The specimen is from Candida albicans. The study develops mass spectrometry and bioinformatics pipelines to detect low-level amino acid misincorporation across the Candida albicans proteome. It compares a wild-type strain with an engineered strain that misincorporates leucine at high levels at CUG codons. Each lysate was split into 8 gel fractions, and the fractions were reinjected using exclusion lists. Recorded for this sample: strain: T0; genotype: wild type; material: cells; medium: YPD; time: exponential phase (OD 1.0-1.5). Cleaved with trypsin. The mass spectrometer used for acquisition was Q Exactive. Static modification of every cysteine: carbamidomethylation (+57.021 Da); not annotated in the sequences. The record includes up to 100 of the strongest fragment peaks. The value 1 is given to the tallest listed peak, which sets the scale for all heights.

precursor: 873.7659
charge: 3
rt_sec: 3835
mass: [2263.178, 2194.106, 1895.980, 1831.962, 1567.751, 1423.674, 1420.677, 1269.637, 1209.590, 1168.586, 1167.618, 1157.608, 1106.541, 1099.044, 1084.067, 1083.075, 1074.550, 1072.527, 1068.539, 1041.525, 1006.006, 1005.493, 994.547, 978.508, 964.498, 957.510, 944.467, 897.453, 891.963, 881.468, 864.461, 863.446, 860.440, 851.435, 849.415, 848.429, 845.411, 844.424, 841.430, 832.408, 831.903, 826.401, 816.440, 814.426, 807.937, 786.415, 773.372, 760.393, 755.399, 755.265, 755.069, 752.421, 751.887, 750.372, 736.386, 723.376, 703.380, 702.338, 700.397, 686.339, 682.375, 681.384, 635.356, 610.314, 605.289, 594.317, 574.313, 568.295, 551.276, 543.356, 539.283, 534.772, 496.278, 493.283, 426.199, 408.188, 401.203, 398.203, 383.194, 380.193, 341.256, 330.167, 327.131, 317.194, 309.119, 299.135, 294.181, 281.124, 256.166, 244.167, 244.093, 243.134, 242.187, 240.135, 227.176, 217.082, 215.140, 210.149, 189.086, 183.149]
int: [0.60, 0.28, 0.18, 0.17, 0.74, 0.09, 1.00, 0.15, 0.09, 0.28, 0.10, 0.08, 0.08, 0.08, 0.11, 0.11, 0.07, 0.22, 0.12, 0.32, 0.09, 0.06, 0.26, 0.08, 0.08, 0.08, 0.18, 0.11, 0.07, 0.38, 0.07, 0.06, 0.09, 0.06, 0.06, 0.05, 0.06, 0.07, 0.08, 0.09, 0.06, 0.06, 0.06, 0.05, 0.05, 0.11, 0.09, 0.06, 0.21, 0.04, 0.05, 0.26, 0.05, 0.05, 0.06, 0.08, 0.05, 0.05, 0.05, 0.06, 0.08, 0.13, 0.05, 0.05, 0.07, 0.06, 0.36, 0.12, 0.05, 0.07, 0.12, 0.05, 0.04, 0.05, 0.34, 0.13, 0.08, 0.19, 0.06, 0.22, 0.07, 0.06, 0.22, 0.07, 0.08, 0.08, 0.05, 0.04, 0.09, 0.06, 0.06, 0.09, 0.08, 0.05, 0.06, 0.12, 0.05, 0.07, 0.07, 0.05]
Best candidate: (pyro)-QNTVIADTLIFPNHQASPDHVYR (confident, 99%)
PTMs: cyclisation to pyroglutamate on the N-terminus | Elemental formula: C117H175N33O36 | Theoretical neutral mass: 2618.2877 Da | Error: -4.5 ppm | Intensity explained: 38% | Organism: Candida albicans | Order taken from the database: Q1-T3, D7-T8, P12-N13, A16-D19, H20-R23
Peak identities: a3 299.135; b3-H2O 309.119; b3 327.131; int DTL 330.167; a4 398.203; int IADT 401.203; b4-H2O 408.188; b4 426.199; b5 539.283; y4 574.313; y10^2 605.289; b6 610.314; y12-NH3^2 702.338; b8 826.401; y14-H2O^2 831.903; y14-NH3^2 832.408; y15^2 897.453; y8 944.467; y17^2 1005.493; y9 1072.527; y10 1209.590; y12 1420.677; y13 1567.751; y19 2194.106